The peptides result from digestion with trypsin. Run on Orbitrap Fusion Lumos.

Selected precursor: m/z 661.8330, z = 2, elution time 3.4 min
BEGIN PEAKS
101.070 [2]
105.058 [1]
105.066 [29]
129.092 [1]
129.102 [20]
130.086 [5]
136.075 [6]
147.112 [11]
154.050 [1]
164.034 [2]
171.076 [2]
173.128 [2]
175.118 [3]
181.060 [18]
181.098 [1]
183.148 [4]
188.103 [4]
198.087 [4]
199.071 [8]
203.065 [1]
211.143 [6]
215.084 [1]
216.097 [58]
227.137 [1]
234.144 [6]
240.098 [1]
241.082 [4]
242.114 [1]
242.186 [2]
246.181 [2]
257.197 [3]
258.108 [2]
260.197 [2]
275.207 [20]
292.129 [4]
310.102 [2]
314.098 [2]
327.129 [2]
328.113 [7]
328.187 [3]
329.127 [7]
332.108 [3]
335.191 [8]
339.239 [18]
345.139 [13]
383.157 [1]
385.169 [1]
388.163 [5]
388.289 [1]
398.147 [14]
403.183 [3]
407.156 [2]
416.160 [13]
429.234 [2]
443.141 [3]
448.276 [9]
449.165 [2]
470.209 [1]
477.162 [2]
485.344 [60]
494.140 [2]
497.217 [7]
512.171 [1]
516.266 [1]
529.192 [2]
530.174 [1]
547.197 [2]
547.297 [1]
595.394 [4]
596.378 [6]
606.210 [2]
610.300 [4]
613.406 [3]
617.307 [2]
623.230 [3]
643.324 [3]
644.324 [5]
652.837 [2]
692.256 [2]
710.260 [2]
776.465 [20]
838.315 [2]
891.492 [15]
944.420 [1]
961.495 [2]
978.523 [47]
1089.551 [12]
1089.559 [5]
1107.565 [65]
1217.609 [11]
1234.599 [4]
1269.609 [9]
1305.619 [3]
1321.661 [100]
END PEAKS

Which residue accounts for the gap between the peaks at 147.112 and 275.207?
The spacing of 128.095 matches lysine (K), whose residue mass is 128.095.

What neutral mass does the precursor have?
1321.651 Da, obtained as 2 × (m/z − 1.00728).

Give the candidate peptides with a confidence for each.
* SQESDYQPIKK - 0.99

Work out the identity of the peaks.
101.07 -> immonium Q; 129.10 -> y1-H2O; 130.09 -> y1-NH3; 136.08 -> immonium Y; 147.11 -> y1; 183.15 -> PI-CO internal; 188.10 -> a2; 198.09 -> b2-H2O; 199.07 -> b2-NH3; 203.07 -> SD internal; 211.14 -> PI internal; 216.10 -> b2; 240.10 -> QE-H2O internal; 242.19 -> IK internal; 257.20 -> y2-H2O; 258.11 -> QE internal; 275.21 -> y2; 292.13 -> YQ internal; 314.10 -> ESD-H2O internal; 327.13 -> b3-H2O; 328.11 -> b3-NH3; 332.11 -> ESD internal; 339.24 -> PIK internal; 345.14 -> b3; 388.29 -> y3; 407.16 -> DYQ internal; 485.34 -> y4; 529.19 -> b5-H2O; 530.17 -> b5-NH3; 547.20 -> b5; 596.38 -> y5-NH3; 613.41 -> y5; 692.26 -> b6-H2O; 710.26 -> b6; 776.47 -> y6; 838.32 -> b7; 891.49 -> y7; 961.50 -> y8-NH3; 978.52 -> y8; 1089.56 -> y9-H2O; 1107.57 -> y9; 1217.61 -> y10-H2O

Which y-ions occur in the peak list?
y1, y2, y3, y4, y5, y6, y7, y8 and y9.